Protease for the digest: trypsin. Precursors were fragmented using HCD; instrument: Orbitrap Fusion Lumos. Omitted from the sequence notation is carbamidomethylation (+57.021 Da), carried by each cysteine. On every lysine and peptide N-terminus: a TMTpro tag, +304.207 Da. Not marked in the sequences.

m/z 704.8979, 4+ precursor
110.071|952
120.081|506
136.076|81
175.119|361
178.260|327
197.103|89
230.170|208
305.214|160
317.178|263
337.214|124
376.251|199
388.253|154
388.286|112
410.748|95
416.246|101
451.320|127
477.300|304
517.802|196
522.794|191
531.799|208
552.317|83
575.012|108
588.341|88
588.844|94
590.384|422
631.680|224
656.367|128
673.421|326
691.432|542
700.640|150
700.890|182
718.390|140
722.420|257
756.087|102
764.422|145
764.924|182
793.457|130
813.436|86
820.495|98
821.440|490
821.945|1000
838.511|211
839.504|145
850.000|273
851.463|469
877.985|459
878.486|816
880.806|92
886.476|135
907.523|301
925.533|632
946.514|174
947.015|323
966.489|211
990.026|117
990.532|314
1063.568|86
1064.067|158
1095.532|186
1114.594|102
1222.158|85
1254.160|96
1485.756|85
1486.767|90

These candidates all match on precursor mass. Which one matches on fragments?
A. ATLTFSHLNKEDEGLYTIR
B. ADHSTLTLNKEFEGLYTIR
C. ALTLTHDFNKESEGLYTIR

A, i.e. ATLTFSHLNKEDEGLYTIR. b and y ion matches: 19 for A, 5 for B and 6 for C.

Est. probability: 0.90
Assignments:
- H immonium, 110.071
- F immonium, 120.081
- Y immonium, 136.076
- y1, 175.119
- cleaved tag, 305.214
- b1, 376.251
- b2, 477.300
- b7-H2O++, 522.794
- b7++, 531.799
- y4, 552.317
- b8++, 588.341
- b8++ iso1, 588.844
- b3, 590.384
- b4-H2O, 673.421
- b4, 691.432
- precursor-NH3++++, 700.640
- precursor-NH3++++ iso1, 700.890
- y6, 722.420
- y10++, 764.422
- y10++ iso1, 764.924
- b5-H2O, 820.495
- y11++, 821.440
- y7, 851.463
- y12++, 877.985
- y12++ iso1, 878.486
- b6-H2O, 907.523
- b6, 925.533
- y13++, 946.514
- y13++ iso1, 947.015
- y8, 966.489
- y14++, 990.026
- y15++, 1063.568
- y15++ iso1, 1064.067
- y9, 1095.532